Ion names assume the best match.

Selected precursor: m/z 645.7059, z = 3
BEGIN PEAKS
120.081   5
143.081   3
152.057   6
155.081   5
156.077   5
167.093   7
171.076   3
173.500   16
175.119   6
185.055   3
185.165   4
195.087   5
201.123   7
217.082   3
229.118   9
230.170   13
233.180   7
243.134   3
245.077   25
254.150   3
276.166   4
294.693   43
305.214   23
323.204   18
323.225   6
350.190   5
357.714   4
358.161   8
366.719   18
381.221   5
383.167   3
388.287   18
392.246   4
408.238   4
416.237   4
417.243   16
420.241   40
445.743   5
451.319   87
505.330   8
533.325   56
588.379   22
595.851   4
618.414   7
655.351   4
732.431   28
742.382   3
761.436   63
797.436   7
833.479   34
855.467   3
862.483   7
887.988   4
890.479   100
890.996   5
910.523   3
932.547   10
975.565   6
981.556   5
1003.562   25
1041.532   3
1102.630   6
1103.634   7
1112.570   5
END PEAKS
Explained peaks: 451.319 y1 +K(+304.21); 588.379 y2 +H; 294.693 y2++; 323.204 y3++ +G; 732.431 y4 +S; 366.719 y4++; 833.479 y5 +T; 417.243 y5++; 932.547 y6 +V; 420.241 b1 +(+304.21)-D; 533.325 b2 +I; 761.436 b4 +ID; 890.479 b5 +E; 1003.562 b6 +L; 1102.630 b7 +V; 357.714 y4-H2O++; 408.238 y5-H2O++; 392.246 a1; 505.330 a2; 618.414 a3; 862.483 a5; 975.565 a6; 167.093 internal GH-CO; 195.087 internal GH; 201.123 internal VT; 217.082 internal DE-CO; 229.118 internal ID; 243.134 internal EL; 245.077 internal DE; 358.161 internal IDE; 383.167 internal TSGH; 305.214 tag ion; 1103.634 b7 iso1
Ranking:
#1 (+304.21)-DIIDELVTSGHK(+304.21)	confident
Modified residues: a TMTpro tag on the N-terminus and a TMTpro tag on K12 | Formula: C73[13C]14H145N17[15N]4O27 | Mass error: -0.6 ppm | Matched intensity: 80% | Bond coverage: 10 of 11 | Observed mass: 1934.096 Da | Order taken from the database: I3-D4

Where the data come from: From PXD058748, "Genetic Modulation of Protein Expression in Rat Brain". The sample was prepared from Rattus norvegicus. Recorded for this sample: material: whole brain. The protein sample was treated with trypsin for digestion. Instrument and fragmentation method: Orbitrap Fusion, HCD.